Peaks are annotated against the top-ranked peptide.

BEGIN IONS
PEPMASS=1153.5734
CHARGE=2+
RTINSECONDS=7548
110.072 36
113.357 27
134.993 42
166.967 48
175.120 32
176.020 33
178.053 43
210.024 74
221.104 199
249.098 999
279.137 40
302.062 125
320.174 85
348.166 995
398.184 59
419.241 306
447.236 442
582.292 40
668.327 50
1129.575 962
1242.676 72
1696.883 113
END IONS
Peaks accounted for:
- 175.12: y1 +R
- 1129.58: y10
- 1242.68: y11 +L
- 1696.88: y15
- 249.10: b2 +[Gln->pyro-Glu]-QH
- 348.17: b3 +V
- 447.24: b4 +V
- 582.29: y5-NH3
- 221.10: a2
- 320.17: a3
- 419.24: a4
- 398.18: internal PWN
- 110.07: imm H
Possible peptides: {"[Gln->pyro-Glu]-QHVVYGPWNLPQTGFSHLSR": 0.90}
Calculated mass: 2305.1392 Da
Error: -3.0 ppm
Intensity explained: 90%
Bonds covered: 7 of 19
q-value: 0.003
Neutral mass: 2305.132 Da

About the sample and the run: Digestion protease: trypsin. For these measurements the instrument was Q Exactive HF.